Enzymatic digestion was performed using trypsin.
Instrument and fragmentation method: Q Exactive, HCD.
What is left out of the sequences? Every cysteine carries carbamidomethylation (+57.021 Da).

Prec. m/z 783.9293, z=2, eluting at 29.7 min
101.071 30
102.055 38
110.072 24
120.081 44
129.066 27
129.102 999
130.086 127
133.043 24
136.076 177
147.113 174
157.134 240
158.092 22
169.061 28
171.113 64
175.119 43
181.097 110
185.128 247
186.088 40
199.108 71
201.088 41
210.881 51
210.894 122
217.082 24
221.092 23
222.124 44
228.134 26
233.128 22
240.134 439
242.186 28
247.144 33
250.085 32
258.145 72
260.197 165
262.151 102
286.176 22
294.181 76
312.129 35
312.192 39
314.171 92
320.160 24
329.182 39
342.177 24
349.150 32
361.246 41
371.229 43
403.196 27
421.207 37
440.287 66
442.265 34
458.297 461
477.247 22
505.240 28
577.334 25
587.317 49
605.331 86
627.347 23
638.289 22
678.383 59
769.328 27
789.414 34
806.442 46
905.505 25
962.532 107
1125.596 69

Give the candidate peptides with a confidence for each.
LAEKYGVQGYPTIK
Confidence: 99%
Other possibilities: -

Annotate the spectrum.
y1-H2O = 129.10, y4 = 458.30, int(EK-H2O) = 240.13, b2 = 185.13, a2 = 157.13, imm Y = 136.08, y1 = 147.11, y2 = 260.20, y1-NH3 = 130.09, int(PT-H2O) = 181.10, y9 = 962.53, b3 = 314.17, b5 = 605.33, int(PTI-H2O) = 294.18, int(EK) = 258.15, int(PT) = 199.11, y10 = 1125.60, y4-H2O = 440.29, int(PT-CO) = 171.11, y6 = 678.38, b5-H2O = 587.32, y7 = 806.44, y3 = 361.25, int(AE) = 201.09, int(QG) = 186.09, int(AEK) = 329.18, int(PTI) = 312.19, imm E = 102.06, int(EKY) = 421.21, y7-NH3 = 789.41, b4 = 442.27, int(QGY) = 349.15, imm Q = 101.07, y2-H2O = 242.19, int(EKY-H2O) = 403.20, int(VQ) = 228.13, a5 = 577.33, y8 = 905.51, int(GVQG) = 342.18, int(YGV) = 320.16, y11²⁺ = 627.35, int(YG) = 221.09, int(QG-CO) = 158.09, a3 = 286.18

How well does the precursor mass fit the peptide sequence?
-0.8 ppm, based on a calculated m/z of 783.9299.

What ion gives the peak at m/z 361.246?
The annotation at m/z 361.246 is y3, which stands for the last 3 residues (TIK), charge 1+.

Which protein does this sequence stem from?
Protein disulfide-isomerase (A0A1I8HRX2), residues 92 to 105 (shared; other genes: 1).